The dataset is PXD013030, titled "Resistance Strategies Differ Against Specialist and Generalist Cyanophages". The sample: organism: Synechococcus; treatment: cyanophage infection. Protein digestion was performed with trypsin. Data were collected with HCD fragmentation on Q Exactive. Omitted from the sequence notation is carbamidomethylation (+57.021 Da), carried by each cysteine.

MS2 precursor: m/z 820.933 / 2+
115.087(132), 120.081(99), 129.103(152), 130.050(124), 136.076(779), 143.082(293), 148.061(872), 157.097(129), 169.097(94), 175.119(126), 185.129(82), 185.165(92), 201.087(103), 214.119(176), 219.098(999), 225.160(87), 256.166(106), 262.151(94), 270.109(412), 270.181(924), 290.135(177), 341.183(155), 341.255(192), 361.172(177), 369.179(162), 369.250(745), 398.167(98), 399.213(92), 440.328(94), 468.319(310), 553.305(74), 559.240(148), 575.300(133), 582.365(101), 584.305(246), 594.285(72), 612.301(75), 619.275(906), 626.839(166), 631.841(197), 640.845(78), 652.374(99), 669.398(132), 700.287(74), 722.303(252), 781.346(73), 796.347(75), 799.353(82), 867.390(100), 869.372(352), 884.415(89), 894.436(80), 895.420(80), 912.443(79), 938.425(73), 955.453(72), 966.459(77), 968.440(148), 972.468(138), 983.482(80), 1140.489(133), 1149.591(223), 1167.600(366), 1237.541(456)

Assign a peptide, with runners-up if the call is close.
GIVVVNSPEGNTIAAAE
Confidence in the match: 99%

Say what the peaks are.
- 148.061: y1
- 219.098: y2
- 290.135: y3
- 361.172: y4
- 575.300: y6
- 972.468: y10
- 270.181: b3
- 369.250: b4
- 468.319: b5
- 582.365: b6
- 669.398: b7
- 1167.600: b12
- 130.050: y1-H2O
- 201.087: y2-H2O
- 1149.591: b12-H2O
- 341.255: a4
- 115.087: int(AA-CO)
- 143.082: int(AA)
- 185.129: int(IA)
- 214.119: int(VN)
- 256.166: int(IAA)
- 398.167: int(PEGN)
- 612.301: int(PEGNTI)

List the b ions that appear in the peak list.
b3, b4, b5, b6, b7 and b12.

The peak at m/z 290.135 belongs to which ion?
Assignment for m/z 290.135: y3, i.e. the last 3 residues (AAE), charge 1+.

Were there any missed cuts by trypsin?
None present.